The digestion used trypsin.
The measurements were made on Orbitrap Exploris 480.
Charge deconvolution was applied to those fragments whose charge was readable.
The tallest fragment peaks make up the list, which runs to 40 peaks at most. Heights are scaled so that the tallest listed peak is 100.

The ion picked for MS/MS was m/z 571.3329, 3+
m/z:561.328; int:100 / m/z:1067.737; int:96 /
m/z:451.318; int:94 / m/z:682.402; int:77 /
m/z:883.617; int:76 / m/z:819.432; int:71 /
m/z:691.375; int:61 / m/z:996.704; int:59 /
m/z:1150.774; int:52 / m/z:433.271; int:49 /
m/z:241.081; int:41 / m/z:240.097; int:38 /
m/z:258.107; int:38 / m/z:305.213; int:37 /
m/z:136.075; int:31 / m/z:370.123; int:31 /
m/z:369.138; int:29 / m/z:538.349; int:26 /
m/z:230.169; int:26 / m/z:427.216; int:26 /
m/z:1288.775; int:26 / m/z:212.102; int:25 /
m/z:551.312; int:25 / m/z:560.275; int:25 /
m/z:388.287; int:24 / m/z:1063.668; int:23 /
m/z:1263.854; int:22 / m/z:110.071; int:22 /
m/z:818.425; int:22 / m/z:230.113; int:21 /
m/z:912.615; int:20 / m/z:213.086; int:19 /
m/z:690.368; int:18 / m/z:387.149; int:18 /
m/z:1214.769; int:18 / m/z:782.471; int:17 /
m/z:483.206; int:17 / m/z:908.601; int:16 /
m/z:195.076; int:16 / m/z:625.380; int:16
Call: (tmtpro)-GAQEQLVGSSK(tmtpro)
How sure: high
Chemical formula: C61[13C]14H128N16[15N]4O24 | Calculated mass: 1710.9761 Da | Share of listed intensity explained: 30% | Bond coverage: 8 of 10 | Neutral mass: 1710.977 Da
Assignments: 305.213 cleaved tag; 433.271 b2; 451.318 y1; 538.349 y2; 561.328 b3; 625.380 y3; 682.402 y4; 690.368 b4; 818.425 b5